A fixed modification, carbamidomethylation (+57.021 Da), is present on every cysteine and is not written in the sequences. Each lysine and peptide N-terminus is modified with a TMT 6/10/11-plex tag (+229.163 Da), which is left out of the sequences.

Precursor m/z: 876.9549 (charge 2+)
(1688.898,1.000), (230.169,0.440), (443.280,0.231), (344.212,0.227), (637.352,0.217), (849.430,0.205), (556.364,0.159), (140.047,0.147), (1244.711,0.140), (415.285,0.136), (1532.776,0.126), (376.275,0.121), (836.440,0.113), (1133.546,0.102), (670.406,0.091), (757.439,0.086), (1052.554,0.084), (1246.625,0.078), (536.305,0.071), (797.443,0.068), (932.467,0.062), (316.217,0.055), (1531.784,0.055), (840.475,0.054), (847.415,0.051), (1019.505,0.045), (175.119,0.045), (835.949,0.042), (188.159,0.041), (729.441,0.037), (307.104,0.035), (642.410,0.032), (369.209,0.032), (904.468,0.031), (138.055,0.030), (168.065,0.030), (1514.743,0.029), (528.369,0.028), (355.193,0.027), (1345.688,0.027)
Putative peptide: NVINSM[+15.9949]PDTCK, 99%
Chemical formula: C67[13C]8H127N17[15N]2O24S2; Precursor mass error: +0.0 ppm; Intensity explained: 57%; Bond coverage: 9 of 10; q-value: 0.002; Source protein: Laminin subunit gamma-1 (NEMVEDRAFT_v1g119462, A7SIF3); Protein positions: 1566-1576; Termini: one end was not made by the enzyme; Residues the ladder does not order: P7-D8
Ions assigned:
230.169 → whole tag
316.217 → a1
344.212 → b1
376.275 → y1
415.285 → a2
443.280 → b2
528.369 → a3
536.305 → y2
556.364 → b3
637.352 → y3
642.410 → a4
670.406 → b4
729.441 → a5
757.439 → b5
840.475 → b6-CH4SO
849.430 → y5
904.468 → b6
932.467 → y6-CH4SO
1019.505 → y7-CH4SO
1052.554 → b8-CH4SO
1133.546 → y8-CH4SO
1246.625 → y9-CH4SO
1345.688 → y10-CH4SO

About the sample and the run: The sample derives from Nematostella vectensis. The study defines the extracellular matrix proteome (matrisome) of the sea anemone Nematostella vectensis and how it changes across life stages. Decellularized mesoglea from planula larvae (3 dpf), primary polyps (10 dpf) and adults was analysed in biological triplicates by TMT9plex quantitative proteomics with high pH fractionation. Recorded for this sample: material: decellularized mesoglea (extracellular matrix). Enzyme: trypsin. Acquisition instrument: Q Exactive.